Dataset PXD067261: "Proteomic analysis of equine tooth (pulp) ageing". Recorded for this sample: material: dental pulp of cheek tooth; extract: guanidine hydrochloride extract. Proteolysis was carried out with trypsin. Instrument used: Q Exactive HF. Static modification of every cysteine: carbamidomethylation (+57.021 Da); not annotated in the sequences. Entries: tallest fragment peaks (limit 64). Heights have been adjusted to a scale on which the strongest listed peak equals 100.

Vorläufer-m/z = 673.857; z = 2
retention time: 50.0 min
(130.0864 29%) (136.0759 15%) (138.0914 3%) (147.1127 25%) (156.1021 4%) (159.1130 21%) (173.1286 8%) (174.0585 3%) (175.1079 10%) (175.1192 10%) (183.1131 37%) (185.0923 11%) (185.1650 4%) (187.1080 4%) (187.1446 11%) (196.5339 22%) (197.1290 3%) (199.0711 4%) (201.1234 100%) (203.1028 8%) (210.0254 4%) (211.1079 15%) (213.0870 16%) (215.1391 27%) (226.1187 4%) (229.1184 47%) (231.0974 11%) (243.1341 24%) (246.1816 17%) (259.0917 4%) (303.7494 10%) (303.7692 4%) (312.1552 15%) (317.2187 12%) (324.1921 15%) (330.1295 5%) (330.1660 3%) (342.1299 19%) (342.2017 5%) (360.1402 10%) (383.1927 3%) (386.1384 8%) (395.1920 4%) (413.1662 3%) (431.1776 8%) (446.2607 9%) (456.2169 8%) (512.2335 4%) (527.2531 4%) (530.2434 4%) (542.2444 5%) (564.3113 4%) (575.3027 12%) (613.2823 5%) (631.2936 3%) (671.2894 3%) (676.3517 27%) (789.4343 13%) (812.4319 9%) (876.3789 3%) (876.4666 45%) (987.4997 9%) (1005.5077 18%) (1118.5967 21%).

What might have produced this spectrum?
1) EVLESLTEEAVK (almost certain, 99%)

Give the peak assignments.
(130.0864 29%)[y1-17] (136.0759 15%)[none] (138.0914 3%)[none] (147.1127 25%)[y1] (156.1021 4%)[none] (159.1130 21%)[none] (173.1286 8%)[none] (174.0585 3%)[none] (175.1079 10%)[none] (175.1192 10%)[none] (183.1131 37%)[none] (185.0923 11%)[none] (185.1650 4%)[none] (187.1080 4%)[none] (187.1446 11%)[int(LT-28)] (196.5339 22%)[none] (197.1290 3%)[int(LT-18)] (199.0711 4%)[none] (201.1234 100%)[a2] (203.1028 8%)[int(TE-28)] (210.0254 4%)[none] (211.1079 15%)[b2-18] (213.0870 16%)[int(TE-18)] (215.1391 27%)[int(LT)] (226.1187 4%)[none] (229.1184 47%)[b2] (231.0974 11%)[int(TE)] (243.1341 24%)[int(LE)] (246.1816 17%)[y2] (259.0917 4%)[int(EE)] (303.7494 10%)[none] (303.7692 4%)[none] (312.1552 15%)[none] (317.2187 12%)[y3] (324.1921 15%)[b3-18] (330.1295 5%)[int(EEA)] (330.1660 3%)[y6-17^2] (342.1299 19%)[int(TEE-18)] (342.2017 5%)[b3] (360.1402 10%)[int(TEE)] (383.1927 3%)[none] (386.1384 8%)[none] (395.1920 4%)[none] (413.1662 3%)[none] (431.1776 8%)[int(TEEA)] (446.2607 9%)[y4] (456.2169 8%)[none] (512.2335 4%)[none] (527.2531 4%)[none] (530.2434 4%)[none] (542.2444 5%)[none] (564.3113 4%)[none] (575.3027 12%)[y5] (613.2823 5%)[none] (631.2936 3%)[none] (671.2894 3%)[none] (676.3517 27%)[y6] (789.4343 13%)[y7] (812.4319 9%)[none] (876.3789 3%)[none] (876.4666 45%)[y8] (987.4997 9%)[y9-18] (1005.5077 18%)[y9] (1118.5967 21%)[y10].

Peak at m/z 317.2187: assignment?
The peak at m/z 317.2187 belongs to y3, i.e. the last 3 residues (AVK), charge 1+.